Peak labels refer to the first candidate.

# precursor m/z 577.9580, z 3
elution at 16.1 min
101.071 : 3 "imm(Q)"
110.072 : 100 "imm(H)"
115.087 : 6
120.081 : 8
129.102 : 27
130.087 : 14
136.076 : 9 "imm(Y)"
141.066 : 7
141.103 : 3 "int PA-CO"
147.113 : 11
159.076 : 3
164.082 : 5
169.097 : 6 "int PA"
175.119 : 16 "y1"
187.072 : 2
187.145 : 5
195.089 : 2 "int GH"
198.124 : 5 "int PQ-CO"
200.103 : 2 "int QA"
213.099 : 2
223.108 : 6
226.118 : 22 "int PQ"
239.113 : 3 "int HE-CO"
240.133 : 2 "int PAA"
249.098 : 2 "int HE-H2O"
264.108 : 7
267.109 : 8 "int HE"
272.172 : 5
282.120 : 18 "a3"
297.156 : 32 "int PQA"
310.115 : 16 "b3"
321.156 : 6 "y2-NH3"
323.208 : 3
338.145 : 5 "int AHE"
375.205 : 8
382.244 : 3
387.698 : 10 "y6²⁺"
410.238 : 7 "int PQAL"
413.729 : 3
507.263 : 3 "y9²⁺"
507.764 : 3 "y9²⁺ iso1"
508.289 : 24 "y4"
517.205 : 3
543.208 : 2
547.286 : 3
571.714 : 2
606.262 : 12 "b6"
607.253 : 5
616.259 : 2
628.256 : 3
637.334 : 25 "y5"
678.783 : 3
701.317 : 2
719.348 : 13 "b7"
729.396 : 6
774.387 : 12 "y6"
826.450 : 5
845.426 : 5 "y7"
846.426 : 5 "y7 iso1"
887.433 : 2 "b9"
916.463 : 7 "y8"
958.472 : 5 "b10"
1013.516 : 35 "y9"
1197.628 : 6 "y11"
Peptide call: N(+0.98)GHPQALPAAHEAVYR
Estimated confidence: confident
Molecular formula: C76H114N24O23; Monoisotopic mass: 1730.8489 Da; Observed mass: 1730.852 Da; Order not shown by the fragments: N1-H3, P4-Q5, A13-Y15

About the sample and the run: The sample material stems from Homo sapiens. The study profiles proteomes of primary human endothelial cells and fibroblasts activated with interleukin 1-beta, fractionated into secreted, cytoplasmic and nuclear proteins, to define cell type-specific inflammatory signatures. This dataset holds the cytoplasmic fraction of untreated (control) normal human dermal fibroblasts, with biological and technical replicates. Experimental condition: material: primary fibroblasts; treatment: untreated control; extract: cytoplasmic fraction; method: LC-MS/MS data-dependent, Q Exactive, label-free. The protease used was trypsin. Precursors were fragmented using HCD.